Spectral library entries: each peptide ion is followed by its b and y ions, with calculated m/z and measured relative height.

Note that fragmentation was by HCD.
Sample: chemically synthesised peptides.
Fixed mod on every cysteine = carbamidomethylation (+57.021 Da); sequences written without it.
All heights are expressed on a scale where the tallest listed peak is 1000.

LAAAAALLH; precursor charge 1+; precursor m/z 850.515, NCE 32
mz: 156.077; h: 980; ann: y1 / mz: 185.128; h: 100; ann: b2 / mz: 256.166; h: 250; ann: b3 / mz: 269.161; h: 390; ann: y2 / mz: 327.203; h: 330; ann: b4 /
mz: 382.245; h: 240; ann: y3 / mz: 398.240; h: 590; ann: b5 / mz: 453.282; h: 150; ann: y4 / mz: 469.277; h: 1000; ann: b6 / mz: 524.319; h: 80; ann: y5 /
mz: 582.361; h: 480; ann: b7 / mz: 695.445; h: 60; ann: b8

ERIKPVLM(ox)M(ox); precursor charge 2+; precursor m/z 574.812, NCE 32
mz: 166.053; h: 507; ann: y1 / mz: 286.151; h: 130; ann: b2 / mz: 313.089; h: 753; ann: y2 / mz: 362.229; h: 58; ann: b6 2+ / mz: 399.235; h: 58; ann: b3 /
mz: 418.771; h: 246; ann: b7 2+ / mz: 426.173; h: 290; ann: y3 / mz: 492.289; h: 246; ann: b8 2+ / mz: 510.291; h: 130; ann: y8 2+ / mz: 527.330; h: 841; ann: b4 /
mz: 622.294; h: 319; ann: y5 / mz: 624.383; h: 29; ann: b5 / mz: 723.451; h: 667; ann: b6 / mz: 750.389; h: 14; ann: y6 / mz: 836.535; h: 1000; ann: b7 /
mz: 863.473; h: 29; ann: y7 / mz: 983.571; h: 145; ann: b8

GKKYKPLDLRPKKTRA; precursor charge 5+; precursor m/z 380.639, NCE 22
mz: 186.124; h: 20; ann: b2 / mz: 238.153; h: 20; ann: y4 2+ / mz: 303.192; h: 40; ann: b5 2+ / mz: 323.882; h: 1000; ann: y8 3+ / mz: 347.204; h: 40; ann: y3 /
mz: 432.270; h: 90; ann: y11 3+ / mz: 432.931; h: 20; ann: b11 3+ / mz: 465.774; h: 380; ann: b8 2+ / mz: 475.299; h: 20; ann: y4 / mz: 475.629; h: 20; ann: b12 3+ /
mz: 477.282; h: 20; ann: b4 / mz: 485.319; h: 10; ann: y8 2+ / mz: 542.833; h: 20; ann: y9 2+

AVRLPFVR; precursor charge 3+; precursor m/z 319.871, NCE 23
mz: 164.111; h: 60; ann: b3 2+ / mz: 171.113; h: 40; ann: b2 / mz: 175.119; h: 120; ann: y1 / mz: 220.653; h: 70; ann: b4 2+ / mz: 259.658; h: 190; ann: y4 2+ /
mz: 269.179; h: 270; ann: b5 2+ / mz: 274.187; h: 380; ann: y2 / mz: 327.214; h: 290; ann: b3 / mz: 342.713; h: 10; ann: b6 2+ / mz: 394.250; h: 950; ann: y6 2+ /
mz: 421.256; h: 530; ann: y3 / mz: 440.298; h: 480; ann: b4 / mz: 443.785; h: 1000; ann: y7 2+ / mz: 518.309; h: 300; ann: y4 / mz: 631.393; h: 20; ann: y5 /
mz: 684.419; h: 20; ann: b6

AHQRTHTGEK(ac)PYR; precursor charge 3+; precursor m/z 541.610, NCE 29
mz: 175.119; h: 60; ann: y1 / mz: 209.103; h: 370; ann: b2 / mz: 337.162; h: 20; ann: b3 / mz: 366.188; h: 180; ann: b6 2+ / mz: 396.206; h: 10; ann: y6 2+ /
mz: 416.712; h: 150; ann: b7 2+ / mz: 435.235; h: 190; ann: y3 / mz: 445.223; h: 40; ann: b8 2+ / mz: 446.730; h: 90; ann: y7 2+ / mz: 493.263; h: 20; ann: b4 /
mz: 509.744; h: 70; ann: b9 2+ / mz: 515.259; h: 40; ann: y8 2+ / mz: 594.311; h: 30; ann: b5 / mz: 594.797; h: 110; ann: b10 2+ / mz: 605.341; h: 110; ann: y4 /
mz: 643.323; h: 10; ann: b11 2+ / mz: 643.834; h: 110; ann: y10 2+ / mz: 707.863; h: 1000; ann: y11 2+ / mz: 724.855; h: 30; ann: b12 2+ / mz: 731.370; h: 110; ann: b6 /
mz: 734.383; h: 70; ann: y5 / mz: 776.392; h: 50; ann: y12 2+ / mz: 791.405; h: 260; ann: y6 / mz: 892.452; h: 210; ann: y7 / mz: 1018.481; h: 30; ann: b9

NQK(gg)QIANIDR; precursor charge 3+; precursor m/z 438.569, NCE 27
mz: 175.119; h: 200; ann: y1 / mz: 243.109; h: 110; ann: b2 / mz: 259.140; h: 20; ann: y4 2+ / mz: 290.146; h: 150; ann: y2 / mz: 294.659; h: 20; ann: y5 2+ /
mz: 307.156; h: 60; ann: b4 2+ / mz: 363.698; h: 20; ann: b5 2+ / mz: 403.230; h: 330; ann: y3 / mz: 485.247; h: 60; ann: b3 / mz: 517.273; h: 1000; ann: y4 /
mz: 536.299; h: 140; ann: y8 2+ / mz: 588.310; h: 760; ann: y5 / mz: 613.305; h: 160; ann: b4 / mz: 701.394; h: 200; ann: y6 / mz: 726.389; h: 50; ann: b5 /
mz: 797.426; h: 10; ann: b6 / mz: 829.453; h: 40; ann: y7

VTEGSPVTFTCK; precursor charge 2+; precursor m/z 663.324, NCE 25
mz: 147.113; h: 30; ann: y1 / mz: 201.123; h: 370; ann: b2 / mz: 307.143; h: 70; ann: y2 / mz: 330.166; h: 30; ann: b3 / mz: 387.187; h: 50; ann: b4 /
mz: 408.191; h: 150; ann: y3 / mz: 426.718; h: 120; ann: y7 2+ / mz: 470.234; h: 30; ann: y8 2+ / mz: 474.219; h: 130; ann: b5 / mz: 555.260; h: 120; ann: y4 /
mz: 563.266; h: 100; ann: y10 2+ / mz: 571.272; h: 20; ann: b6 / mz: 613.790; h: 230; ann: y11 2+ / mz: 656.307; h: 270; ann: y5 / mz: 670.341; h: 30; ann: b7 /
mz: 755.376; h: 40; ann: y6 / mz: 771.388; h: 20; ann: b8 / mz: 852.428; h: 1000; ann: y7 / mz: 918.457; h: 10; ann: b9 / mz: 939.460; h: 160; ann: y8 /
mz: 996.482; h: 540; ann: y9 / mz: 1125.525; h: 560; ann: y10 / mz: 1226.572; h: 80; ann: y11

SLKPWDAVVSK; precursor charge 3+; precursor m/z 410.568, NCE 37
mz: 147.113; h: 370; ann: y1 / mz: 201.123; h: 100; ann: b2 / mz: 234.145; h: 1000; ann: y2 / mz: 329.218; h: 30; ann: b3 / mz: 333.213; h: 410; ann: y3 /
mz: 426.271; h: 20; ann: b4 / mz: 432.282; h: 130; ann: y4 / mz: 451.243; h: 60; ann: y8 2+ / mz: 503.319; h: 110; ann: y5 / mz: 515.290; h: 40; ann: y9 2+ /
mz: 612.350; h: 30; ann: b5 / mz: 618.346; h: 100; ann: y6 / mz: 727.377; h: 50; ann: b6 / mz: 804.425; h: 70; ann: y7 / mz: 901.478; h: 50; ann: y8